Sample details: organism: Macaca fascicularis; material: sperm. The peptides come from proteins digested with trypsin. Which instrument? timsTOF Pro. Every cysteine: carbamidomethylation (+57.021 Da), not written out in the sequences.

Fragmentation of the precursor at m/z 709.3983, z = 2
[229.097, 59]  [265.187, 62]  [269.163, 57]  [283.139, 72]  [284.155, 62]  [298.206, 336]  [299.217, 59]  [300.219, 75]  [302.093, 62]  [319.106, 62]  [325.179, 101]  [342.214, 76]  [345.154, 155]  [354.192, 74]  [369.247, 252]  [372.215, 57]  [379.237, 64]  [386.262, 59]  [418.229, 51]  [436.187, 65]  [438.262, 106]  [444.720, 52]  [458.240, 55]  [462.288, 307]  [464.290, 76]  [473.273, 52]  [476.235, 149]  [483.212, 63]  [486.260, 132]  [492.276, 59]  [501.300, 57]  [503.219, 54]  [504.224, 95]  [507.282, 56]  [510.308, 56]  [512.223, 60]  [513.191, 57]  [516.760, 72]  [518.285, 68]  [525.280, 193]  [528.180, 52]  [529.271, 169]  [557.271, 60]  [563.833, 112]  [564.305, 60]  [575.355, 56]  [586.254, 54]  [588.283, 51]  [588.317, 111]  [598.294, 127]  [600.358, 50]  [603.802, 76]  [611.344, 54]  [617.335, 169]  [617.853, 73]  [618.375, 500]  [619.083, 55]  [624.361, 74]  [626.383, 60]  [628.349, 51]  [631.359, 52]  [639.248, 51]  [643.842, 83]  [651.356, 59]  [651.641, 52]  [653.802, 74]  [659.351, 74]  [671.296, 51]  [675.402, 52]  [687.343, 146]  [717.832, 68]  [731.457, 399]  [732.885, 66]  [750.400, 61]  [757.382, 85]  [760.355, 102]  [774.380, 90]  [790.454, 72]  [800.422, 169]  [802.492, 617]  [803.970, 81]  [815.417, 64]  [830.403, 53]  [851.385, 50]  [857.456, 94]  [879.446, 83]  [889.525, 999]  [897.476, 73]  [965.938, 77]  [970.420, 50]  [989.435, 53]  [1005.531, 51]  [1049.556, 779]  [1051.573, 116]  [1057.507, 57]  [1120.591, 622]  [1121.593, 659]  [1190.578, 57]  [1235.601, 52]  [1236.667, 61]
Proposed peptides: {"LALACSALGVTITK": "firm, 99%"}
Mass error: -13.4 ppm | Share of listed intensity explained: 57% | Measured neutral mass: 1416.782 Da | Order not shown by the fragments: L1-A2, T11-K14
Peak labels: b3 at 298.206 | internal ACS at 319.106 | internal LAC at 345.154 | b4 at 369.247 | y4 at 462.288 | y10-NH3^2 at 516.760 | y10^2 at 525.280 | b5 at 529.271 | b6-H2O at 598.294 | y6-H2O at 600.358 | y12^2 at 617.335 | y6 at 618.375 | a7 at 659.351 | b7 at 687.343 | y7 at 731.457 | b8 at 800.422 | y8 at 802.492 | b9 at 857.456 | y9 at 889.525 | y10 at 1049.556 | y11 at 1120.591 | y11 M+1 at 1121.593